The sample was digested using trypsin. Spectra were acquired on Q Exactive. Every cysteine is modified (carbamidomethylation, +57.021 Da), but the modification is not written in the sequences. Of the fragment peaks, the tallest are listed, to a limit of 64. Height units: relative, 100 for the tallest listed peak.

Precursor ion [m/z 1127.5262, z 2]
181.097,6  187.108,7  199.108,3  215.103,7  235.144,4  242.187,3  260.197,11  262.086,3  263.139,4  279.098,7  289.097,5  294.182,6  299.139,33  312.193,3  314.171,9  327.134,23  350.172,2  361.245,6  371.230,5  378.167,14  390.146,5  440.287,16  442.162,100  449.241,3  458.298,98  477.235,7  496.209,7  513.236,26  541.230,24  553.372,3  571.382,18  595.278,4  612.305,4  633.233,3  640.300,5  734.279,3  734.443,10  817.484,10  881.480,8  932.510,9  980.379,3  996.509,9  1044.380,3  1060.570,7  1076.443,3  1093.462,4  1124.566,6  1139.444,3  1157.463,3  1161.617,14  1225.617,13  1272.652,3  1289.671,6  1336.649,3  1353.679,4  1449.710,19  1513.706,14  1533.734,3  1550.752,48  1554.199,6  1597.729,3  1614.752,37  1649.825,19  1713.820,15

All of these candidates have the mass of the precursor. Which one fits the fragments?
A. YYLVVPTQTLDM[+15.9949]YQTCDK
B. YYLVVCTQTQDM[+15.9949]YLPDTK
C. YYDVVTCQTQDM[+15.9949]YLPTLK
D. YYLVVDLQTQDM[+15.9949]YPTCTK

C
Matched b and y ion counts: 1 for A, 1 for B, 17 for C and 1 for D.

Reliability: confident, 99%
Annotation: 181.10 [PT-H2O internal], 187.11 [DV-CO internal], 199.11 [PT internal], 215.10 [DV internal], 242.19 [y2-H2O], 260.20 [y2], 262.09 [TC internal], 279.10 [YD internal], 289.10 [CQ internal], 294.18 [LPT-H2O internal], 299.14 [a2], 312.19 [LPT internal], 314.17 [DVV internal], 327.13 [b2], 361.25 [y3], 378.17 [YDV internal], 390.15 [TCQ internal], 440.29 [y4-H2O], 442.16 [b3], 458.30 [y4], 477.24 [YDVV internal], 513.24 [a4], 541.23 [b4], 553.37 [y5-H2O], 571.38 [y5], 612.31 [a5], 640.30 [b5], 734.44 [y6], 817.48 [y7-CH4SO], 881.48 [y7], 932.51 [y8-CH4SO], 996.51 [y8], 1060.57 [y9-CH4SO], 1124.57 [y9], 1161.62 [y10-CH4SO], 1225.62 [y10], 1289.67 [y11-CH4SO], 1336.65 [y11-NH3], 1353.68 [y11], 1449.71 [y12-CH4SO], 1513.71 [y12], 1550.75 [y13-CH4SO], 1597.73 [y13-NH3], 1614.75 [y13], 1649.83 [y14-CH4SO], 1713.82 [y14]